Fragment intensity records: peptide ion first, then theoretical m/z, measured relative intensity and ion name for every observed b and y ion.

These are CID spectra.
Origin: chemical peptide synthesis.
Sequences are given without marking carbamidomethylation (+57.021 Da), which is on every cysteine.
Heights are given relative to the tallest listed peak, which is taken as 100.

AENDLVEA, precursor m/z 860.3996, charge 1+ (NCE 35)
315.130: 2 b3
430.157: 6 b4
543.241: 18 b5
546.277: 1 y5
642.309: 100 b6
660.320: 3 y6
771.352: 60 b7

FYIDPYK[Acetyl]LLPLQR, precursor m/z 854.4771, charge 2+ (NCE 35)
311.139: 9 b2
416.262: 1 y3
424.223: 2 b3
513.314: 100 y4
539.250: 10 b4
585.356: 19 y9^2
626.398: 25 y5
642.869: 6 y10^2
699.411: 7 y11^2
739.482: 18 y6
780.943: 2 y12^2
799.366: 4 b6
909.588: 6 y7
969.472: 12 b7
1072.651: 2 y8
1082.556: 25 b8
1169.704: 37 y9
1195.640: 65 b9
1284.731: 28 y10
1397.815: 5 y11
1405.777: 2 b11
1533.835: 3 b12

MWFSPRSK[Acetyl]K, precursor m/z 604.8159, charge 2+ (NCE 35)
317.218: 5 y2
318.127: 43 b2
329.206: 1 y5^2
372.722: 6 y6^2
403.194: 2 b6^2
404.250: 5 y3
446.256: 24 y7^2
446.710: 4 b7^2
465.195: 12 b3
531.763: 5 b8^2
539.296: 36 y8^2
552.228: 11 b4
560.352: 7 y4
657.404: 34 y5
744.436: 48 y6
805.381: 4 b6
891.505: 100 y7
892.413: 21 b7
1062.519: 15 b8
1077.584: 7 y8

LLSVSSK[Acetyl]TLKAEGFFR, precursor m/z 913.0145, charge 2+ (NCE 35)
314.207: 3 b3
322.187: 4 y2
413.276: 3 b4
429.750: 1 b8^2
469.256: 5 y3
484.272: 1 y8^2
500.308: 3 b5
526.277: 41 y4
550.340: 2 b10^2
585.858: 1 b11^2
587.340: 1 b6
619.848: 3 y10^2
655.320: 26 y5
663.364: 11 y11^2
706.880: 30 y12^2
726.357: 79 y6
752.424: 1 b14^2
756.414: 30 y13^2
757.445: 7 b7
799.930: 100 y14^2
825.959: 3 b15^2
854.452: 50 y7
856.473: 27 y15^2
858.493: 3 b8
967.536: 28 y8
971.577: 8 b9
1068.584: 47 y9
1099.672: 4 b10
1170.709: 12 b11
1238.689: 13 y10
1299.752: 23 b12
1325.721: 17 y11
1356.773: 2 b13
1412.753: 33 y12
1503.842: 2 b14
1511.822: 4 y13
1598.854: 6 y14
1650.910: 3 b15

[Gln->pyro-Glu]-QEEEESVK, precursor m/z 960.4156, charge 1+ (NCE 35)
333.213: 52 y3
370.124: 94 b3
462.256: 44 y4
499.167: 100 b4
591.298: 29 y5
628.210: 29 b5
715.242: 22 b6
720.341: 19 y6
814.310: 1 b7

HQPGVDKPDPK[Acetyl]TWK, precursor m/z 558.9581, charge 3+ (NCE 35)
266.125: 15 b2
351.203: 2 y5^2
434.240: 1 y3
457.243: 10 y7^2
487.738: 19 b9^2
519.267: 3 b5
521.290: 5 y8^2
578.803: 2 y9^2
634.294: 5 b6
656.848: 2 y11^2
701.398: 27 y5
705.375: 100 y12^2
762.389: 3 b7
764.881: 2 b13^2
769.404: 4 y13^2
816.425: 1 y6
913.478: 11 y7
1041.573: 2 y8